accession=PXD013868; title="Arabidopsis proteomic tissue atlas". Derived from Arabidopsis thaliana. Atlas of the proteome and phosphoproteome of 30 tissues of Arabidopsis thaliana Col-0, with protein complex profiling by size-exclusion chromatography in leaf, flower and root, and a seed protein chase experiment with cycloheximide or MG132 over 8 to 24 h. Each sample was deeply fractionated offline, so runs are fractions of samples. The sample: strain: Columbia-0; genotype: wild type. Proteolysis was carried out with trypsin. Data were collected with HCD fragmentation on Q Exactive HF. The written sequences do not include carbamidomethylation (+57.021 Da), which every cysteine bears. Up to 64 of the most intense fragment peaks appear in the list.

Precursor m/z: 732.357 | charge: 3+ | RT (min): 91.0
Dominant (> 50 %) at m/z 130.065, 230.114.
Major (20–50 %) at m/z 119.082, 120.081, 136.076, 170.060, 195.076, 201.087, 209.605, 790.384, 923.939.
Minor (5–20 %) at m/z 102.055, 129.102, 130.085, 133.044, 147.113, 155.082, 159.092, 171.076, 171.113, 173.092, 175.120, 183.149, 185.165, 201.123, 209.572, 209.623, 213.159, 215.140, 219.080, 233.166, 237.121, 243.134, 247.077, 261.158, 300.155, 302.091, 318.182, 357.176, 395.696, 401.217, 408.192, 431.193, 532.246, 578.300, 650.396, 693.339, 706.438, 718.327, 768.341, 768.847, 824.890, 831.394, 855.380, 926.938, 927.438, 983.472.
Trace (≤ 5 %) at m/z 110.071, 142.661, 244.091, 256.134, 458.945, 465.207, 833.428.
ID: TQIGFITYDSTLHFYNM[Oxidation]K [90%]
Matched intensity: 36%
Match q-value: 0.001
Order not fixed by the main ion series: T1-Q2, G4-F5, T7-L12, F14-Y15, N16-M17
Fragment annotation:
y1+ 147.113
y3+ 408.192
y5+ 718.327
y6+ 855.380
y12++ 768.341
y13++ 824.890
y15++ 926.938
y16++ 983.472
b2+ 230.114
y1-H2O+ 129.102
y1-NH3+ 130.085
internal IGF 318.182
H immonium 110.071
F immonium 120.081
Y immonium 136.076
y12++ 13C 768.847
y15++ 13C 927.438